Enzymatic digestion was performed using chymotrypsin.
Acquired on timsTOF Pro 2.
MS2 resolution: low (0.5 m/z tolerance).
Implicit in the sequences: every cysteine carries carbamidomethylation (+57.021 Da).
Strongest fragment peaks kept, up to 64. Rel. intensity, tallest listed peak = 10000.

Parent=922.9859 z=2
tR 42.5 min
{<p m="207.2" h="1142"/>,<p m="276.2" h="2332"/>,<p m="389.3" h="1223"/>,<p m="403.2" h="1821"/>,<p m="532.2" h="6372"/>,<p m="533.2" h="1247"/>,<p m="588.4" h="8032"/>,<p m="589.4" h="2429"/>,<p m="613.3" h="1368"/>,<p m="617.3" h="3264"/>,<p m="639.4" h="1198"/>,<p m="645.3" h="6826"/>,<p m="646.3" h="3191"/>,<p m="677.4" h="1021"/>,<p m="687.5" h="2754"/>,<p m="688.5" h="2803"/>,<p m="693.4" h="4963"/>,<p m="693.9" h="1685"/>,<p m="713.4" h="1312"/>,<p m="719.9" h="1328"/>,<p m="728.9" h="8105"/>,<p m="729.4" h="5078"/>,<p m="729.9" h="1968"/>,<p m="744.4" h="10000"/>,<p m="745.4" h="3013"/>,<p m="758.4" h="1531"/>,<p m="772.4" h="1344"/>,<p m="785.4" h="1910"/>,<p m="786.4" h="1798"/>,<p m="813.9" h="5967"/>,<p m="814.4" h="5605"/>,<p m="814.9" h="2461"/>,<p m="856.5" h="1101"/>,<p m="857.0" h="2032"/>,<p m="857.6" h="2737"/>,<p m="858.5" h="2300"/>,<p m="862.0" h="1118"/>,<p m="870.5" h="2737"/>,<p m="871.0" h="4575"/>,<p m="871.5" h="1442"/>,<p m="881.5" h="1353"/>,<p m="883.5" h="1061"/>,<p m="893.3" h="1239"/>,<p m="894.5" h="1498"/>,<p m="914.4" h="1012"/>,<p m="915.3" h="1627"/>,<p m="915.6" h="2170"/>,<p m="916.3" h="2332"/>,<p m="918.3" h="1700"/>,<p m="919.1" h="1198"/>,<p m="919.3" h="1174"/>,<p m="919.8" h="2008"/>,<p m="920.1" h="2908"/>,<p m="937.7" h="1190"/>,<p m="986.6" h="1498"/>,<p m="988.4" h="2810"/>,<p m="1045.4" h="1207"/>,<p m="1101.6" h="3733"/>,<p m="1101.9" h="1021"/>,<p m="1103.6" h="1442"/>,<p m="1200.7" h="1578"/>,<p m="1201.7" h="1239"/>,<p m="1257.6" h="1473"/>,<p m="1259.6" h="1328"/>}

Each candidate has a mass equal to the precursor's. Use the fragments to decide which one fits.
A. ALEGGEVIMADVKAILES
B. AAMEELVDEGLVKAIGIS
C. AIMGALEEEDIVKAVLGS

AAMEELVDEGLVKAIGIS, option B. b and y ions matched: 3 for A, 21 for B and 6 for C.

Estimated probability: 0.99
Annotated peaks:
276.2 → y3
389.3 → y4
403.2 → b4
532.2 → b5
533.2 → b5 iso1
588.4 → y6
589.4 → y6 iso1
617.3 → a6
645.3 → b6
646.3 → b6 iso1
687.5 → y7
693.4 → b13^2+
728.9 → b14^2+
744.4 → b7
745.4 → b7 iso1
813.9 → b16^2+
857.6 → y9
986.6 → y10
988.4 → b9
1045.4 → b10
1101.6 → y11
1200.7 → y12
1201.7 → y12 iso1
1257.6 → b12